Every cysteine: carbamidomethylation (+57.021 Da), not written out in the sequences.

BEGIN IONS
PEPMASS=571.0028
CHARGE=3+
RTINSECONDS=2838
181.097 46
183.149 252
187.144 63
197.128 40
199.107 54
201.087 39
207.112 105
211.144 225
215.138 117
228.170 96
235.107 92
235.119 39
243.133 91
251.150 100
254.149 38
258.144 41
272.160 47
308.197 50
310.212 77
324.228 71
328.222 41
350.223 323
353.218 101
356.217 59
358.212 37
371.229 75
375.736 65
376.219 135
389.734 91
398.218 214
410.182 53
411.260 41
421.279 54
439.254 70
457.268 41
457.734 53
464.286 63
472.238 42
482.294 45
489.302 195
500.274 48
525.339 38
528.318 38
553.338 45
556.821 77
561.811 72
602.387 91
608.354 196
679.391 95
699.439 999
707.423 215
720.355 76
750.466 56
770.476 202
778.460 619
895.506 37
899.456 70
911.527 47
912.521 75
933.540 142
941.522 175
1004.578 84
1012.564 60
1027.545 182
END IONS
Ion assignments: 699.439 y7, 778.460 b7, 350.223 y7(2+), 183.149 int. PL-28, 211.144 int. PL, 707.423 b6, 398.218 b3, 770.476 y8, 608.354 b5, 489.302 y5, 941.522 b8, 933.540 y9, 376.219 y4, 207.112 int. AY-28, 251.150 b2, 235.107 int. AY, 389.734 b7(2+), 602.387 y6, 1004.578 y10, 310.212 int. PLV, 324.228 int. PII, 1012.564 b9, 750.466 a7, 272.160 y3-17, 482.294 int. PIISA, 553.338 int. PIISAA, 411.260 int. PIIS, 358.212 y4-18
Sequence: IHFPLVAYAPIISAAK [99%]
Modifications: none
Theoretical neutral mass: 1709.9869 Da
Mass error: -0.2 ppm
Share of listed intensity explained: 68%
Bond coverage: 10 of 15
Species: Chaetomium thermophilum
Precursor neutral mass: 1709.987 Da
Residues whose order the peaks leave open: I1-H2, P4-L5, S13-K16

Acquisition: organism=Thermochaetoides thermophila. Sample details: material: purified mitochondrial complex I. The protease used was trypsin. Instrument = Orbitrap Fusion Lumos; fragmentation = HCD.